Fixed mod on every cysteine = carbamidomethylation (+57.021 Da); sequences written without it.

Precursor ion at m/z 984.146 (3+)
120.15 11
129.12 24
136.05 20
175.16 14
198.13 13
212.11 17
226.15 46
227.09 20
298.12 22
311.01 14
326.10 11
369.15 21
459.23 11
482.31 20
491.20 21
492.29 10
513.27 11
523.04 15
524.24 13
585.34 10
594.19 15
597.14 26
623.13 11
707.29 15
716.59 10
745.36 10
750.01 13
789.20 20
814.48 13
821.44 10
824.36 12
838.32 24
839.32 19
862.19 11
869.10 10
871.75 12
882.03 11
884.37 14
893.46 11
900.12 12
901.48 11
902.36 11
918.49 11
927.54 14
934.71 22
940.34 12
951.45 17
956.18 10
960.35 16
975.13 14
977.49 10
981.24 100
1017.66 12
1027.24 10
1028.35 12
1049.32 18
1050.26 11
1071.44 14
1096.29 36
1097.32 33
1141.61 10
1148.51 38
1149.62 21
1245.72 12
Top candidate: AKLEAPDLPNVPQPEAAIDPEECQYR - 90%
Modified residues: only the fixed ones
Monoisotopic mass: 2949.4178 Da
Matched intensity: 32%
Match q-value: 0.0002
Residues the ladder does not order: A1-A5, P6-L8, P9-N10, P14-I18, E21-R26
Annotation:
- immonium Y, 136.05
- y7^2+, 491.20
- b5, 513.27
- b12^2+, 623.13
- b7-H2O, 707.29
- y13^2+, 789.20
- b8, 838.32
- y6, 884.37
- y16^2+, 951.45
- y7, 981.24
- y8, 1096.29
- b11, 1148.51
- b11 isotope, 1149.62

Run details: Species in the dataset: Drosophila melanogaster and Homo sapiens. Enzyme: trypsin. Which instrument? Orbitrap Fusion. Fragment tolerance: 0.5 m/z.